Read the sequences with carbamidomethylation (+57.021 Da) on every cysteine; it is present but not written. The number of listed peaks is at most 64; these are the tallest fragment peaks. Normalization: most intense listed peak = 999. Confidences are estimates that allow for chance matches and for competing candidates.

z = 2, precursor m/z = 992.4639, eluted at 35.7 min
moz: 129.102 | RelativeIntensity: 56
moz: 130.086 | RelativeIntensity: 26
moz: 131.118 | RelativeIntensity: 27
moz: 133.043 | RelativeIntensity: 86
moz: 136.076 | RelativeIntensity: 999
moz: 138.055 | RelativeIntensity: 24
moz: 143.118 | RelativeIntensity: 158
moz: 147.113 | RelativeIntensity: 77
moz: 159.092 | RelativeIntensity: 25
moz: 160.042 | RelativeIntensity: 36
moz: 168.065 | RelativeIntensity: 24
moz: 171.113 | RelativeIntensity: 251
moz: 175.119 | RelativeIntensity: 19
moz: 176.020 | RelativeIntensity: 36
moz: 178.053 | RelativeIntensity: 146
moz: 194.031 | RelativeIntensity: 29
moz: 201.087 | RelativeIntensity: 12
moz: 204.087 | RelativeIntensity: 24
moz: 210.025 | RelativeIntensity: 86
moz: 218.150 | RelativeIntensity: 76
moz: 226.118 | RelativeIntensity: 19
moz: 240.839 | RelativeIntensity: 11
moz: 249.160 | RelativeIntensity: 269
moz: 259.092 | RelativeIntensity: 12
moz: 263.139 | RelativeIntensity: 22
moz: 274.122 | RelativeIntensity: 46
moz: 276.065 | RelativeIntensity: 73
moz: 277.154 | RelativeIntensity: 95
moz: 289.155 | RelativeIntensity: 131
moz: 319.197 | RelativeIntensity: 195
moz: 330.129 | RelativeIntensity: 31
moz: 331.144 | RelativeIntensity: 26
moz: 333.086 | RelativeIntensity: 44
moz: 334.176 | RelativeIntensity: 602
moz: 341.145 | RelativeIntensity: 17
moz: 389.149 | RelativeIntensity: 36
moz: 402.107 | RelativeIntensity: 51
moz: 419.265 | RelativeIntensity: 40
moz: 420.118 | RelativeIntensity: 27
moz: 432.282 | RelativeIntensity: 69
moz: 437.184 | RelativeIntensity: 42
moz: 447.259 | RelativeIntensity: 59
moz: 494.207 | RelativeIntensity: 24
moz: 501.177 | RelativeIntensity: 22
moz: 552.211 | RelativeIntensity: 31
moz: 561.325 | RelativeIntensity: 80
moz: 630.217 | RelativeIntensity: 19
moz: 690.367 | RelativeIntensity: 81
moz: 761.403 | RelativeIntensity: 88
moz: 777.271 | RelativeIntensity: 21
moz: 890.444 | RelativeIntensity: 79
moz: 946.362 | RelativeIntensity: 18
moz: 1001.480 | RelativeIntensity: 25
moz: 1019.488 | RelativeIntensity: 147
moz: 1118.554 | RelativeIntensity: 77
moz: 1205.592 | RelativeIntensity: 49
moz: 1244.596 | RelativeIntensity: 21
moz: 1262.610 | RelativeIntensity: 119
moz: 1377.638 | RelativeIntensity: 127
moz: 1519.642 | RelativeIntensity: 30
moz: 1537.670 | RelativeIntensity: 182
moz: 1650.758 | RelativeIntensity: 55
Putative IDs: {"AVYICDGSVEEAEEITAK": 0.99}
Modified residues: only the fixed ones | Molecular formula: C84H134N20O33S | Precursor mass error: -0.5 ppm | Explained intensity: 84% | Bonds covered: 16 of 17 | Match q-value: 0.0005
Annotated peaks: 129.102 y1-H2O+, 130.086 y1-NH3+, 133.043 immonium C(cam), 136.076 immonium Y, 143.118 a2+, 147.113 y1+, 171.113 b2+, 201.087 int EA, 218.150 y2+, 249.160 int YI-CO, 259.092 int EE, 263.139 int VY, 274.122 int IC, 276.065 int CD, 277.154 int YI, 319.197 y3+, 330.129 int EEA, 333.086 int CDG, 334.176 b3+, 389.149 int ICD, 419.265 a4+, 420.118 int CDGS, 432.282 y4+, 437.184 int YIC, 447.259 b4+, 552.211 int YICD, 561.325 y5+, 690.367 y6+, 761.403 y7+, 890.444 y8+, 1001.480 y9-H2O+, 1019.488 y9+, 1118.554 y10+, 1205.592 y11+, 1244.596 y12-H2O+, 1262.610 y12+, 1377.638 y13+, 1537.670 y14+, 1650.758 y15+

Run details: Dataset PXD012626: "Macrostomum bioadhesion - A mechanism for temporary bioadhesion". The biological source of the sample is Macrostomum lignano. The study identifies the proteins behind temporary adhesion in the flatworm Macrostomum lignano. Adhesive footprints from intact and tail-amputated worms, deglycosylated tail tissue, and lectin PNA pull-downs with blocked-lectin controls were analysed by LC-MS/MS after digestion with different proteases. Digest: trypsin. Fragmentation was carried out by HCD, with Q Exactive as the instrument.